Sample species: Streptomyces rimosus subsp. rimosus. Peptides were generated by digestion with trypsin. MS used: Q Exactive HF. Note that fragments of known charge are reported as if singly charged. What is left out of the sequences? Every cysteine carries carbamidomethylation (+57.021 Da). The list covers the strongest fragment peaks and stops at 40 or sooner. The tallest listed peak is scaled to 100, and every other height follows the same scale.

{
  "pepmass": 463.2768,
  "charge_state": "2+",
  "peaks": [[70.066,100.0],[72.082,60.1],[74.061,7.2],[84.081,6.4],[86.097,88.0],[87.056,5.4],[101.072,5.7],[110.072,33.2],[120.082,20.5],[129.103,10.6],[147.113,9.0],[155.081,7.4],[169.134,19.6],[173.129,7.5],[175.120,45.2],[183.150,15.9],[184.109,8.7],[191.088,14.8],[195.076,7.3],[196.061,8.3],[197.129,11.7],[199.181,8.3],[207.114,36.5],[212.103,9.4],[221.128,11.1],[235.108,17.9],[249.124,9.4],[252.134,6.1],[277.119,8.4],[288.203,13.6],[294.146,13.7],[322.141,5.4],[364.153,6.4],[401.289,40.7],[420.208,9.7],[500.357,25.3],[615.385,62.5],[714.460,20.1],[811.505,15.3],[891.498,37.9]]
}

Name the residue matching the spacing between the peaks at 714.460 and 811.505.
Gap: 97.045 | Match: proline (P) | Residue mass: 97.053

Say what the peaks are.
m/z 70.07: immonium P
m/z 72.08: immonium V
m/z 86.10: immonium L/I
m/z 87.06: a1
m/z 169.13: internal-PV-CO
m/z 175.12: y1
m/z 184.11: a2
m/z 195.08: b2-NH3
m/z 197.13: internal-PV
m/z 212.10: b2
m/z 288.20: y2
m/z 294.15: b3-NH3
m/z 401.29: y3
m/z 500.36: y4
m/z 615.39: y5
m/z 714.46: y6
m/z 811.51: y7

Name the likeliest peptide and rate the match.
NPVDVLIR
Posterior probability: 0.99
Next best: none in contention